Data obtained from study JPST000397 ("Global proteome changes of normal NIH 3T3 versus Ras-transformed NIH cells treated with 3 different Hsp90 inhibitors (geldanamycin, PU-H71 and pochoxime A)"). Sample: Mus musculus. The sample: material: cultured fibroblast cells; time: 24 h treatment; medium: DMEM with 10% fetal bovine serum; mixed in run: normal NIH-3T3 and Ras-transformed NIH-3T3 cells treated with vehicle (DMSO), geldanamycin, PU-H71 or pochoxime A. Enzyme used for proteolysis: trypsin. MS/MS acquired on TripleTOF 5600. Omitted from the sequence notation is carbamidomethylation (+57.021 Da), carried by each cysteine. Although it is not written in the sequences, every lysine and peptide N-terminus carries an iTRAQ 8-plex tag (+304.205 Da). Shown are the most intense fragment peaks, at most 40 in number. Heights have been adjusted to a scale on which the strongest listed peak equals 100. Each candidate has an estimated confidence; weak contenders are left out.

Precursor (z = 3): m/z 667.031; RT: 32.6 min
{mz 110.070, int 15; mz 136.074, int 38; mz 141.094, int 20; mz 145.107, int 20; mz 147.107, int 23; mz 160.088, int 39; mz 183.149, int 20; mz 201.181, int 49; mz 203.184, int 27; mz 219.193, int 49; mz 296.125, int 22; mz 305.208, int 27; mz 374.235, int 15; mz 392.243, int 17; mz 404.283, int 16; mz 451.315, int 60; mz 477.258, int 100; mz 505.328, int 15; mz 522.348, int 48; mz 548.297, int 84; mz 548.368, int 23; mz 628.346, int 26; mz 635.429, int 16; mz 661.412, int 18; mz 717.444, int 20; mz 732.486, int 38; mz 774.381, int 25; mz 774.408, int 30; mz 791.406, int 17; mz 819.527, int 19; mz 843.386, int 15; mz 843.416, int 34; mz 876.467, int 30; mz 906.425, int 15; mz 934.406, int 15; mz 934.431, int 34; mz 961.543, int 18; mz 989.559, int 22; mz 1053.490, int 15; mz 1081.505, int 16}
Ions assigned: cleaved tag = 305.21, y1 = 451.32, b2 = 477.26, y2-NH3 = 505.33, y2 = 522.35, b3 = 548.30, y3 = 635.43, y4 = 732.49, b5 = 774.38, y5 = 819.53, a6 = 906.43, b6 = 934.43, a7 = 1053.49, b7 = 1081.51
Proposed peptide: GDAPECFVSPLAK
Posterior probability: 0.99
Modifications: only the fixed ones
Elemental formula: C75[13C]14H143N21[15N]2O26S
Calculated mass: 1998.0706 Da
Intensity explained: 45%
Bonds covered: 10 of 12
Source protein: Monofunctional C1-tetrahydrofolate synthase, mitochondrial (Mthfd1l, Q3V3R1)
Location: 192-204
Neutral mass: 1998.071 Da